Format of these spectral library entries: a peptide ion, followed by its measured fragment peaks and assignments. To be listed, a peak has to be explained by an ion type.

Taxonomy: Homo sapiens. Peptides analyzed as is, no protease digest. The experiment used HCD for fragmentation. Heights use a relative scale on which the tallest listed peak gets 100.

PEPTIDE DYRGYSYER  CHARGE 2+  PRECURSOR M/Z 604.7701
102.055|9 <imm(E)>,
112.087|13 <imm(R-NH3)>,
136.076|82 <imm(Y)>,
157.108|8 <y1-H2O>,
175.119|75 <y1>,
251.102|73 <a2>,
304.161|8 <y2>,
435.198|9 <b3>,
457.208|9 <y7-NH3²⁺>,
475.189|13 <b4-NH3>,
538.742|9 <y8-NH3²⁺>,
547.256|100 <y8²⁺>,
717.314|15 <y5>,
742.321|36 <b6>,
774.343|94 <y6>,
913.419|26 <y7-NH3>
Match confidence: 99%